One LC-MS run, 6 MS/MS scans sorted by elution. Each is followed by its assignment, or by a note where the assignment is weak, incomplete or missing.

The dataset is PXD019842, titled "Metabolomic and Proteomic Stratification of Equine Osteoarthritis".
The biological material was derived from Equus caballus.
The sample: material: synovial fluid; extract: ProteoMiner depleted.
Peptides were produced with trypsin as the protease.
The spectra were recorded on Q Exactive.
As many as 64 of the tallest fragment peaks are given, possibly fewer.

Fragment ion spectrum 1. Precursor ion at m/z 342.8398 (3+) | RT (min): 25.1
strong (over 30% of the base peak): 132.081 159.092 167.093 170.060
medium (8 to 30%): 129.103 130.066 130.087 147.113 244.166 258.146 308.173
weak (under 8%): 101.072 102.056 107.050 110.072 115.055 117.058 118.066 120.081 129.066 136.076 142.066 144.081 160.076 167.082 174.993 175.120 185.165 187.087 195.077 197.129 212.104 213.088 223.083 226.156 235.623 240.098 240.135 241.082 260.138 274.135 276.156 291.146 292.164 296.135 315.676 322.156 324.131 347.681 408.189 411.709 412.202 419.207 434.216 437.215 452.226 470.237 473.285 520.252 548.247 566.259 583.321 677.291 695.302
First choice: WQELH(cam)EK
Conf.: low
Assigned peaks:
y1	147.113
y2	276.156
y3	470.237
y3²⁺	235.623
y4	583.321
y4²⁺	292.164
y1-H2O	129.103
y1-NH3	130.087
y2-H2O	258.146
y3-H2O	452.226
y5-H2O²⁺	347.681
y6-H2O²⁺	411.709
y6-NH3²⁺	412.202
internal-ELH(cam)-H2O	419.207
internal-ELH(cam)	437.215
internal-ELH(cam)E	566.259
Q immonium	101.072
E immonium	102.056
H immonium	110.072
W immonium	159.092

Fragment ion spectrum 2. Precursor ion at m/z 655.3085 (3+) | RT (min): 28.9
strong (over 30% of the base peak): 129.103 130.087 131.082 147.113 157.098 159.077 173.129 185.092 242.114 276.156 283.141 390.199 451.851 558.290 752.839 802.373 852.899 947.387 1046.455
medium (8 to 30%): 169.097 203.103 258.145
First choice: ASTTVEDRVC(cam)ESAPANEK
Conf.: high
Mods: carbamidomethylation on C10
Calculated monoisotopic mass: 1962.8953 Da
Assigned peaks:
y1	147.113
y2	276.156
y3	390.199
y5	558.290
y13²⁺	752.839
y14²⁺	802.373
y15²⁺	852.899
b2	159.077
y1-H2O	129.103
y1-NH3	130.087
y2-H2O	258.145
b3-H2O	242.114
a2	131.082
internal-AP	169.097
internal-TT-H2O	185.092
internal-TT	203.103
internal-PAN	283.141

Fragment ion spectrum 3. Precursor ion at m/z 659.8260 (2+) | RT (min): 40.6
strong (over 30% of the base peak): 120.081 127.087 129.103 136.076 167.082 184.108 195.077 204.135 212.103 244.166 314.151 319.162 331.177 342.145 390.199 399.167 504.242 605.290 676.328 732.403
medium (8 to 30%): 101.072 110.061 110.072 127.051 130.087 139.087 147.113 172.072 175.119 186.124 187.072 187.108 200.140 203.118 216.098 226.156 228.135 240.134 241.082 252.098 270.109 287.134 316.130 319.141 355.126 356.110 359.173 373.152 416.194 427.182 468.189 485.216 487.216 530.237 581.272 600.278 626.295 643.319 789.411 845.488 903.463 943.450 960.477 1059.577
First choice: (+26)-QGFGNIATNADGK
Conf.: high
Mods: an acetaldehyde adduct on the N-terminus
Calculated monoisotopic mass: 1317.6313 Da
Assigned peaks:
y1	147.113
y2	204.135
y3	319.162
y4	390.199
y5	504.242
y6	605.290
y7	676.328
y8	789.411
y9	903.463
y10	960.477
b2	212.103
b3	359.173
b4	416.194
b5	530.237
b6	643.319
y1-H2O	129.103
y1-NH3	130.087
y2-H2O	186.124
y2-NH3	187.108
y5-NH3	487.216
y10-NH3	943.450
b2-NH3	195.077
b3-NH3	342.145
b4-NH3	399.167
b6-NH3	626.295
a1	127.087
a2	184.108
a3	331.177
internal-GN	172.072
internal-AD	187.072
internal-NI-CO	200.140
internal-TN	216.098
internal-NI	228.135
internal-ATN	287.134
internal-FGN	319.141
Q immonium	101.072
F immonium	120.081

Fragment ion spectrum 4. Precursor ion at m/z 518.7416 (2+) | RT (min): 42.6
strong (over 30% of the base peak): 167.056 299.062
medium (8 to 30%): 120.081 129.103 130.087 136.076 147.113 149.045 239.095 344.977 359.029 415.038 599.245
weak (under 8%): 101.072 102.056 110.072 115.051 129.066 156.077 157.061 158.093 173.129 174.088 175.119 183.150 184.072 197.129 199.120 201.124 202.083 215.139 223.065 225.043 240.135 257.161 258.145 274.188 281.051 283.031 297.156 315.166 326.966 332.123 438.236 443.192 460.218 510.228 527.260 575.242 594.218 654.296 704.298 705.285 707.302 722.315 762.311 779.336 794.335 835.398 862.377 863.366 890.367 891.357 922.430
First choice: NSLFDYQK plus a sodium ion in place of a proton (+21.982 Da), site not determined
Conf.: high
Assigned peaks:
y1	147.113
y3	438.236
y4	575.242
y5	722.315
y6	835.398
y7	922.430
b2	202.083
b3	315.166
b5	599.245
b6	762.311
b7	890.367
y1-H2O	129.103
y1-NH3	130.087
y2-H2O	257.161
y2-NH3	258.145
y5-H2O	704.298
y5-NH3	705.285
b2-H2O	184.072
b3-H2O	297.156
a2	174.088
a7	862.377
p-NH3²⁺	510.228
Q immonium	101.072
F immonium	120.081
Y immonium	136.076

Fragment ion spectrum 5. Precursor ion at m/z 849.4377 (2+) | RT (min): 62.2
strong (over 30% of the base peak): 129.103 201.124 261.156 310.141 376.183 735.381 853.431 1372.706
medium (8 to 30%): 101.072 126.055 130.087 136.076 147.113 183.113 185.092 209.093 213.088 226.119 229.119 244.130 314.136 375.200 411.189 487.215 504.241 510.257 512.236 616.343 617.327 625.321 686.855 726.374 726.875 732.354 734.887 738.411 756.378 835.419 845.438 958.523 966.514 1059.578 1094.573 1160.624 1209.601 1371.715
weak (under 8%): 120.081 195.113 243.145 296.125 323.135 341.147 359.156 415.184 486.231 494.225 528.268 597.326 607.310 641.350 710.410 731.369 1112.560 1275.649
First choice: DLPPDTTLLDLQN(deam)NK
Conf.: very high
Mods: deamidation on N13
Calculated monoisotopic mass: 1696.8519 Da
Assigned peaks:
y1	147.113
y2	261.156
y3	376.183
y4	504.241
y5	617.327
y6	732.354
y7	845.438
y8	958.523
y9	1059.578
y10	1160.624
y11	1275.649
y12	1372.706
y12²⁺	686.855
y13²⁺	735.381
b2	229.119
b8	853.431
b9	966.514
y1-H2O	129.103
y1-NH3	130.087
y2-H2O	243.145
y2-NH3	244.130
y3-NH3	359.156
y4-H2O	486.231
y4-NH3	487.215
y13-H2O²⁺	726.374
b8-H2O	835.419
a2	201.124
internal-PD-CO	185.092
internal-PP	195.113
internal-PD	213.088
internal-PDT-H2O	296.125
internal-PPD	310.141
internal-PDT	314.136
internal-PPDT	411.189
internal-PDTT	415.184
internal-PPDTT	512.236
internal-PDTTL	528.268
internal-PPDTTL	625.321
internal-PDTTLL	641.350
Q immonium	101.072
y13-H2O²⁺ 13C	726.875

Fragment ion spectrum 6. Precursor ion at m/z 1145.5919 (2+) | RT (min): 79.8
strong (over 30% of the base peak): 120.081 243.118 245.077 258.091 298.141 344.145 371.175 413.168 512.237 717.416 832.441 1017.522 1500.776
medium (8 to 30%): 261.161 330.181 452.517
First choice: EDVFLSVPC(cam)ILGQN(deam)GISDVVK
Conf.: high
Mods: carbamidomethylation on C9 and deamidation on N14
Calculated monoisotopic mass: 2289.1563 Da
Assigned peaks:
y7	717.416
y8	832.441
y10	1017.522
y14	1500.776
b2	245.077
b3	344.145
internal-PC(cam)	258.091
internal-FL	261.161
internal-PC(cam)I	371.175
F immonium	120.081